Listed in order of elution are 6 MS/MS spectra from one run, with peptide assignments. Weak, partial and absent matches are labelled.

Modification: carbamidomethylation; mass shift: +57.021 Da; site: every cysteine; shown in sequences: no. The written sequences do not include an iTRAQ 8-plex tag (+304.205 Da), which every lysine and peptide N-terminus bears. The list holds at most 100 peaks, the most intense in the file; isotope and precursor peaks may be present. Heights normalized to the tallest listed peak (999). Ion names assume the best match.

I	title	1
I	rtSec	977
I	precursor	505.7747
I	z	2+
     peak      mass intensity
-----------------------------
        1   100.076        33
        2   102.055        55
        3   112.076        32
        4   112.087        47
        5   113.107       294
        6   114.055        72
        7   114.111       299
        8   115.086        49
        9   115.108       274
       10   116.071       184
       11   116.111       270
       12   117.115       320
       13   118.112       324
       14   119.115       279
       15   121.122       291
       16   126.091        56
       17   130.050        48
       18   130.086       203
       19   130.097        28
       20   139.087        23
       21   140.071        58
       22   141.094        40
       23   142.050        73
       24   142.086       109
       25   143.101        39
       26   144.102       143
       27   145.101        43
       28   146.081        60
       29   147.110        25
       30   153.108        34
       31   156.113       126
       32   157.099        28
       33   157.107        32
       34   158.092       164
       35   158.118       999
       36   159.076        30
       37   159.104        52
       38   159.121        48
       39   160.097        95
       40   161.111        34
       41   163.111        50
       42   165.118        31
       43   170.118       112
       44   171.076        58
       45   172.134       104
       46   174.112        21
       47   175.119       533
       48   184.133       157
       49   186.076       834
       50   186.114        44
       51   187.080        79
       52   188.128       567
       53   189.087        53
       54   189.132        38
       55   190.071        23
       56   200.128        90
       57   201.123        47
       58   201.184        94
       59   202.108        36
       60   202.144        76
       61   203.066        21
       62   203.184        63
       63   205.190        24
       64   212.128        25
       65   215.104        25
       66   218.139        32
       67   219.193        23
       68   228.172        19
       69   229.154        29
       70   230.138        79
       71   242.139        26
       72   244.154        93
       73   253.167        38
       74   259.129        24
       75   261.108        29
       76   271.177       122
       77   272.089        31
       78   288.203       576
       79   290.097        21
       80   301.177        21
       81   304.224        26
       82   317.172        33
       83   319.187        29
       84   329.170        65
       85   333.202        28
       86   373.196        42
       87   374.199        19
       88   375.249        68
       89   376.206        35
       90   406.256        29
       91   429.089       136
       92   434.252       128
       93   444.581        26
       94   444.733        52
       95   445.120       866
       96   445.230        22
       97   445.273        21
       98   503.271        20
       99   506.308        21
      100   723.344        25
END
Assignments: no assignments
Rank 1: unidentified

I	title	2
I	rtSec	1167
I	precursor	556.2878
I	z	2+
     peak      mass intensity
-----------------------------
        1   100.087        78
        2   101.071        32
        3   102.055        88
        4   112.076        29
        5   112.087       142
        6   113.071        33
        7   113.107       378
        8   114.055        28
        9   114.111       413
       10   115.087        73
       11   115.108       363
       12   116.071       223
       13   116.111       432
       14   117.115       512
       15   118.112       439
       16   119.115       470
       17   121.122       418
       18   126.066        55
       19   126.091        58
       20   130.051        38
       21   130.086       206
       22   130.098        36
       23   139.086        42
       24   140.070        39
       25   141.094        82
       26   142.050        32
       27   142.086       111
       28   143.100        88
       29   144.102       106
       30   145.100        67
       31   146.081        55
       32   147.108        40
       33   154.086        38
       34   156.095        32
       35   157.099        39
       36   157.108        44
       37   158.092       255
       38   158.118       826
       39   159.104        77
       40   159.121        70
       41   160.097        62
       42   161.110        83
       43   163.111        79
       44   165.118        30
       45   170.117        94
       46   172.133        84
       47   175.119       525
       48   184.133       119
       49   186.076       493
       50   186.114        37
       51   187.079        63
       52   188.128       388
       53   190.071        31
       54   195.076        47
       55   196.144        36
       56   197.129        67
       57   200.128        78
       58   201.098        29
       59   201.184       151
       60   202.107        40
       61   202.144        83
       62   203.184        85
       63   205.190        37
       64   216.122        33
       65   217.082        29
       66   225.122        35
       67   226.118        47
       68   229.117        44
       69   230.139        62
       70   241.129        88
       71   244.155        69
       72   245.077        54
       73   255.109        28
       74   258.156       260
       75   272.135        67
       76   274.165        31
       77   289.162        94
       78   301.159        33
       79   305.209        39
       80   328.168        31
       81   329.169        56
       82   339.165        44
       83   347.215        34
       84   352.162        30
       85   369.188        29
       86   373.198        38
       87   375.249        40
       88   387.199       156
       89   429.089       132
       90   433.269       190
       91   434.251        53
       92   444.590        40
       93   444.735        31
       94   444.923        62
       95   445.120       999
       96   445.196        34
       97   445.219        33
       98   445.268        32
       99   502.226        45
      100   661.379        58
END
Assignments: no assignments
Rank 1: no peptide assigned

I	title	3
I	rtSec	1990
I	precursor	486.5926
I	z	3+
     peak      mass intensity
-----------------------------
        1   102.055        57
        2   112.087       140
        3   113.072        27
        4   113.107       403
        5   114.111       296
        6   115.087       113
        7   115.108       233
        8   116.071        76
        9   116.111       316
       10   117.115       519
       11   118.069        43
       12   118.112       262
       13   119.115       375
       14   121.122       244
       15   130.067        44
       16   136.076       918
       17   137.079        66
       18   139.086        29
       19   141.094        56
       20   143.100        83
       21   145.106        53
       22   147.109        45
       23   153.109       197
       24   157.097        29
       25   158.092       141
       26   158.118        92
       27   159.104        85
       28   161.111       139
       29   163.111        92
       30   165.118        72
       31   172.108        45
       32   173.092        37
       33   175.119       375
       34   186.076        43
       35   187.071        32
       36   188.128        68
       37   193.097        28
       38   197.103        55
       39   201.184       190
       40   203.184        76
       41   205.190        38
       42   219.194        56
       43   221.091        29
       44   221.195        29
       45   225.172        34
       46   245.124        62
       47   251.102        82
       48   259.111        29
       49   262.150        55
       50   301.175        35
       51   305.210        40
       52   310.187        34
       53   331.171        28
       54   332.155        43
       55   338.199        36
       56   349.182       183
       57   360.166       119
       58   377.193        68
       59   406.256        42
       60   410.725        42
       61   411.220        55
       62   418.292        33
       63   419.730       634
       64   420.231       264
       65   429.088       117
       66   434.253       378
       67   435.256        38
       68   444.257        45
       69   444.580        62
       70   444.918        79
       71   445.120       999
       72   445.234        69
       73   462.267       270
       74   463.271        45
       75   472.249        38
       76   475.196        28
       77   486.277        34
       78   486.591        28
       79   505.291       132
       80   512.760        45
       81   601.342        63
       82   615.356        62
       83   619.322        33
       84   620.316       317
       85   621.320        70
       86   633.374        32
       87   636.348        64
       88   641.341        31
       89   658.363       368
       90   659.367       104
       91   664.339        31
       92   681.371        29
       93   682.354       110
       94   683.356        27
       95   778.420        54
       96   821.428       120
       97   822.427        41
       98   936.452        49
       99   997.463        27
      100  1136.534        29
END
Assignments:
- 102.055: Imm-E
- 112.087: Imm-R-NH3
- 113.107: reporter
- 114.111: reporter
- 115.108: reporter
- 116.111: reporter
- 117.115: reporter
- 118.112: reporter
- 119.115: reporter
- 121.122: reporter
- 136.076: Imm-Y
- 137.079: Imm-Y iso1
- 158.092: y1-NH3
- 175.119: y1
- 187.071: int AD
- 193.097: int YG-CO
- 221.091: int YG
- 245.124: y2-NH3
- 262.150: y2
- 301.175: y5-NH3++
- 305.210: tag ion
- 331.171: y3-H2O
- 332.155: y3-NH3
- 338.199: y6++
- 349.182: y3
- 377.193: int YGR
- 406.256: a1
- 410.725: y7-H2O++
- 411.220: y7-NH3++
- 419.730: y7++
- 420.231: y7++ iso1
- 434.253: b1
- 435.256: b1 iso1
- 444.257: y4-H2O
- 445.234: y4-NH3
- 462.267: y4
- 463.271: y4 iso1
- 486.591: p+++
- 505.291: b2
- 512.760: y9++
- 601.342: y5-NH3
- 620.316: b3
- 621.320: b3 iso1
- 658.363: y6-NH3
- 659.367: y6-NH3 iso1
- 821.428: y7-NH3
- 822.427: y7-NH3 iso1
- 936.452: y8-NH3
Rank 1: EADYGRLSSR - 99%
Backbone bonds with an ion: 8 of 9

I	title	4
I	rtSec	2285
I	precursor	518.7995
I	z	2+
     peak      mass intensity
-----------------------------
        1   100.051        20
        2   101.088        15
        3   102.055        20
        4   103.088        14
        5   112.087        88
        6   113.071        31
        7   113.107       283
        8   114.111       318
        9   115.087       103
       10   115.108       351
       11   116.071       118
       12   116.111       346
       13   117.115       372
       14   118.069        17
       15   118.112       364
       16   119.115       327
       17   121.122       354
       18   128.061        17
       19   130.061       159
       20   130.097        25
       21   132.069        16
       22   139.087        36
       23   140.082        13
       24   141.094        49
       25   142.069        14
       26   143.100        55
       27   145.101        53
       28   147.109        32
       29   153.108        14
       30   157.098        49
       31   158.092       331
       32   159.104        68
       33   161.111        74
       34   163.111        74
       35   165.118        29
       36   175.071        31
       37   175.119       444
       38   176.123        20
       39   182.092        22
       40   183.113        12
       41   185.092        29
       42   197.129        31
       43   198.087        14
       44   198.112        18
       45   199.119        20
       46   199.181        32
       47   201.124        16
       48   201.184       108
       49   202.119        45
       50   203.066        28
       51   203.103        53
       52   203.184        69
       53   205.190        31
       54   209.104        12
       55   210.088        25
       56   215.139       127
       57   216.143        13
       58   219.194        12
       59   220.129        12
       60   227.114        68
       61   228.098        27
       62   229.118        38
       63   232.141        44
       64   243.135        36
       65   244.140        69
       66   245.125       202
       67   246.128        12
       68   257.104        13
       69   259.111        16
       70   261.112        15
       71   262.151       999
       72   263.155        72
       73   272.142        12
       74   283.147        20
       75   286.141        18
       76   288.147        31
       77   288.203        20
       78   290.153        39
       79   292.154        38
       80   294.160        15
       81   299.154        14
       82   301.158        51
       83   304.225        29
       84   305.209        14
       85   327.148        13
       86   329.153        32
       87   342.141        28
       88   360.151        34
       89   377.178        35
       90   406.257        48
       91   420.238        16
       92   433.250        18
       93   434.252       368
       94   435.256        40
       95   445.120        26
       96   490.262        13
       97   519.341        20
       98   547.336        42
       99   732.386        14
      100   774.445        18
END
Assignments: no assignments
Rank 1: no reliable match

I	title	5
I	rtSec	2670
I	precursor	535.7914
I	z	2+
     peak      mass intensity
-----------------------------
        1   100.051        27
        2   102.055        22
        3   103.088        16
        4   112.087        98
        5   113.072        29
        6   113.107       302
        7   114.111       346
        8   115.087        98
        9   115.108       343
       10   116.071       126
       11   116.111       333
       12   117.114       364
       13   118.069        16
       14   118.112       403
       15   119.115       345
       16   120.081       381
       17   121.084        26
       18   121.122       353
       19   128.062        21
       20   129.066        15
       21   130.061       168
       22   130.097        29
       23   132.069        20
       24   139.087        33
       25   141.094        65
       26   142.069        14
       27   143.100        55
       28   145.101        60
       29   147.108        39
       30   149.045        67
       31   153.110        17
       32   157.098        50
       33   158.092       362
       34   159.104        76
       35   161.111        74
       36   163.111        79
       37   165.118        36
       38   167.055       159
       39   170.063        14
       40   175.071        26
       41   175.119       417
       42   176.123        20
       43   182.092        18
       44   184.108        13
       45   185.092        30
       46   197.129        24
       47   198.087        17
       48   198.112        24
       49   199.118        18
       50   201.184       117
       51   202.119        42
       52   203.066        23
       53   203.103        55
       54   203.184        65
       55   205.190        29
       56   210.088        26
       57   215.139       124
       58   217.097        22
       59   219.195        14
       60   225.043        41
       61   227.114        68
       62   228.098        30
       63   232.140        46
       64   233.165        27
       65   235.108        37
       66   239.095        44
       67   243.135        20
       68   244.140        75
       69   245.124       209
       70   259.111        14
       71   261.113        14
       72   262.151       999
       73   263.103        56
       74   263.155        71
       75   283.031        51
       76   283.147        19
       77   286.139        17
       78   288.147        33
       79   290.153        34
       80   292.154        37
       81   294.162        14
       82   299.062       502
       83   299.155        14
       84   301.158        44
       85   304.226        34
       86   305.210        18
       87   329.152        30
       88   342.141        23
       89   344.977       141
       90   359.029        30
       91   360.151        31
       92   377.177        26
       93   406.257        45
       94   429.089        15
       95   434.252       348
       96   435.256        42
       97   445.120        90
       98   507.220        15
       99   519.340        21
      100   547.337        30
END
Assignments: no assignments
Rank 1: unidentified

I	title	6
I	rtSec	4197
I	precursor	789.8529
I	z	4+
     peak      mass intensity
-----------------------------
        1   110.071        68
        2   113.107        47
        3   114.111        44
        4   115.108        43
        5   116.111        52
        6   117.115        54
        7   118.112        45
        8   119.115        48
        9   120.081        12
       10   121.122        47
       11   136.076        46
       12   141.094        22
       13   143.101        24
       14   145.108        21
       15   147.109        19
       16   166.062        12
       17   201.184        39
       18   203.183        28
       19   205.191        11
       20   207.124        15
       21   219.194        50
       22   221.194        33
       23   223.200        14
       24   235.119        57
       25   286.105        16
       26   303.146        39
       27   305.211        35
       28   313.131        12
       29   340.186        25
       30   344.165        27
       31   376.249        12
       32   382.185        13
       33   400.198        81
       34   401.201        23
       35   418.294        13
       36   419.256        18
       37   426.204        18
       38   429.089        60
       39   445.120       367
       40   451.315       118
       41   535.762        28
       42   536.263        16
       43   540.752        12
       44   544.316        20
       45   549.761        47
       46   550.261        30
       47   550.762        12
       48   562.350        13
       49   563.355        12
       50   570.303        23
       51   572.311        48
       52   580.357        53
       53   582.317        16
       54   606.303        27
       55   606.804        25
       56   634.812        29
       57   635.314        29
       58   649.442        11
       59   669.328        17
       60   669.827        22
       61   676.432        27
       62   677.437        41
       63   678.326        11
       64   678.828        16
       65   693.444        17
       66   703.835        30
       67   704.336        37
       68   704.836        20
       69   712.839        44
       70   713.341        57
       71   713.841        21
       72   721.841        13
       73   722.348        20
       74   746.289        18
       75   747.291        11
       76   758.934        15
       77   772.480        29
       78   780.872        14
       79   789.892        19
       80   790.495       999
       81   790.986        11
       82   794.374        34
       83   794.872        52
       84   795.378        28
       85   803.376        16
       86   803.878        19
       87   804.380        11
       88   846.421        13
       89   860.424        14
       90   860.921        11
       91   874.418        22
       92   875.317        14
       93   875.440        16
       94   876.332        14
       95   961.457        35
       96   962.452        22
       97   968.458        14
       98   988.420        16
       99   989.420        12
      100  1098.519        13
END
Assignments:
- 110.071: Imm-H
- 113.107: reporter
- 114.111: reporter
- 115.108: reporter
- 116.111: reporter
- 117.115: reporter
- 118.112: reporter
- 119.115: reporter
- 121.122: reporter
- 136.076: Imm-Y
- 303.146: y2
- 305.211: tag ion
- 382.185: y3-H2O
- 400.198: y3
- 401.201: y3 iso1
- 419.256: b1
- 540.752: b6-H2O++
- 549.761: b6++
- 550.261: b6++ iso1
- 550.762: b6++ iso2
- 582.317: b2
- 606.303: b7++
- 606.804: b7++ iso1
- 634.812: b8++
- 635.314: b8++ iso1
- 669.328: b9-H2O++
- 669.827: b9-NH3++
- 678.326: b9++
- 678.828: b9++ iso1
- 712.839: b10-H2O++
- 713.341: b10-NH3++
- 713.841: b10-NH3++ iso1
- 721.841: b10++
- 722.348: b10++ iso1
- 746.289: y6
- 747.291: y6 iso1
- 794.374: b11-H2O++
- 794.872: b11-NH3++
- 795.378: b11-NH3++ iso1
- 803.376: b11++
- 803.878: b11++ iso1
- 804.380: b11++ iso2
- 846.421: a4
- 874.418: b4
- 961.457: b5
- 962.452: b5 iso1
- 988.420: y8
- 989.420: y8 iso1
- 1098.519: b6
Rank 1: NYYESHLGSSYITDSM[Oxidation]LEDCAPHF - 99%
Backbone bonds with an ion: 14 of 23

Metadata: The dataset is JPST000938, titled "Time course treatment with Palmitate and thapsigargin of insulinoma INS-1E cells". This sample is of Rattus rattus origin. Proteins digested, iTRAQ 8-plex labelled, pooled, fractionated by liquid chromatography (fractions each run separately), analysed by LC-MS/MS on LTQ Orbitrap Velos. Protease: trypsin. Instrument: LTQ Orbitrap Velos, HCD.